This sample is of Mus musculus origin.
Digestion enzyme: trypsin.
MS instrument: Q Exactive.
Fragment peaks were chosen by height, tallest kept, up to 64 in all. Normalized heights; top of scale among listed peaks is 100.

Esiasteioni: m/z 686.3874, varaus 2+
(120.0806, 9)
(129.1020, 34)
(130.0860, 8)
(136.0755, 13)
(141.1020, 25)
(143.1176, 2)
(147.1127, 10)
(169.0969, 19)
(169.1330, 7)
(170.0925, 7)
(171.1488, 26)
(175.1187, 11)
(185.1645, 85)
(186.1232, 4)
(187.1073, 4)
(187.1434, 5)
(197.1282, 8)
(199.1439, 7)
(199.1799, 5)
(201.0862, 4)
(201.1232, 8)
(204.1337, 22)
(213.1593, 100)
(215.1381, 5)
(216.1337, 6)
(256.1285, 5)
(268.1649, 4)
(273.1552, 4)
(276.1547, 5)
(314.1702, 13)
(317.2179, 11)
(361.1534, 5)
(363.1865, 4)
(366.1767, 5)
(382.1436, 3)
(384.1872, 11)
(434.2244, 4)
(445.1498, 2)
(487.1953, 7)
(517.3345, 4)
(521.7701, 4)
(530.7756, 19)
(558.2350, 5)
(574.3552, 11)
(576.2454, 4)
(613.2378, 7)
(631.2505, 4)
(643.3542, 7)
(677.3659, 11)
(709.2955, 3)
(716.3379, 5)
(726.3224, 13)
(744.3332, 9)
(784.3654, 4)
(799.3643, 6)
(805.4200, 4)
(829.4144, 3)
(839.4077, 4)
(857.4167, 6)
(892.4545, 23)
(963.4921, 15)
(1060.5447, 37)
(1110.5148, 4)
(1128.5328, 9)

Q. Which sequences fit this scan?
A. LVVPASQCGSLIGK
How sure: confident

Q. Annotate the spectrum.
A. y1 at 147.1127, y2 at 204.1337, y3 at 317.2179, y5 at 517.3345, y6 at 574.3552, y7 at 677.3659, y8 at 805.4200, y9 at 892.4545, y10 at 963.4921, y11 at 1060.5447, y11^2 at 530.7756, b2 at 213.1593, y1-H2O at 129.1020, y1-NH3 at 130.0860, y2-H2O at 186.1232, y2-NH3 at 187.1073, y11-H2O^2 at 521.7701, a2 at 185.1645, internal PA-CO at 141.1020, internal PA at 169.0969, internal VP-CO at 169.1330, internal VV-CO at 171.1488, internal VP at 197.1282, internal VV at 199.1439, internal SL at 201.1232, internal PAS at 256.1285, internal VPA at 268.1649, internal CGSL at 361.1534, internal PASQ at 384.1872, internal PASQC at 487.1953

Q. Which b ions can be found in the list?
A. b2.

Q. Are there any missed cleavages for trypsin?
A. No site was missed.

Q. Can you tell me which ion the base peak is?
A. The identity of the m/z 213.1593 peak is b2: the first 2 residues (LV), charge 1+.